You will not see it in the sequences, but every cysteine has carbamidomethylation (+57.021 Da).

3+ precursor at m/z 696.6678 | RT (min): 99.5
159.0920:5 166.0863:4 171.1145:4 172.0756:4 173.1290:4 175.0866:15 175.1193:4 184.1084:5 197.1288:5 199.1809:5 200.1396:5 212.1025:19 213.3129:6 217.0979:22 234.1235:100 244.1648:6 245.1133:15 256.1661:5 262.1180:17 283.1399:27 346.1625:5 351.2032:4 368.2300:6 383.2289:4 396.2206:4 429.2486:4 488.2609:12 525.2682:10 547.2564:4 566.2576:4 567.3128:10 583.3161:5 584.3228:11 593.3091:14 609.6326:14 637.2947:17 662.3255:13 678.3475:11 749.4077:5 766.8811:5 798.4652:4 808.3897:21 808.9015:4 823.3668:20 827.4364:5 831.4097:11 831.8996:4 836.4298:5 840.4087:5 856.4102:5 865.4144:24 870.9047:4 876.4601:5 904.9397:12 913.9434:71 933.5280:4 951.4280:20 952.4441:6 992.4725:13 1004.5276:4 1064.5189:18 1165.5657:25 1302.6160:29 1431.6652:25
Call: NFPNAIEHTLQWARDEF [almost certain]
PTMs: none | Elemental formula: C95H134N26O28 | Calculated mass: 2086.9861 Da | Precursor mass error: -2.2 ppm | Bond coverage: 12 of 16 | Taxon: Homo sapiens | Residues the ladder does not order: N1-F2, A5-I6, R14-E16
Peak assignments: 234.1235 a2; 913.9434 y15^2; 1302.6160 y10; 283.1399 int PNA; 1431.6652 y11; 1165.5657 y9; 865.4144 y14^2; 808.3897 y13^2; 823.3668 y6; 951.4280 y7; 212.1025 int PN; 1064.5189 y8; 637.2947 y5; 262.1180 b2; 609.6326 y15^3; 662.3255 int PNAIEH; 904.9397 y15-H2O^2; 831.4097 b14-NH3^2; 525.2682 int PNAIE; 184.1084 int PN-CO; 159.0920 imm. W; 856.4102 y14-H2O^2; 566.2576 y4; 396.2206 int PNAI; 166.0863 y1

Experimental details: The sample derives from Homo sapiens. Conditions of this sample: material: lung tissue; clinical group: lung adenocarcinoma tumor; method: nanoLC-MS/MS, Q Exactive Plus, data-dependent, label-free. Fragmentation by HCD.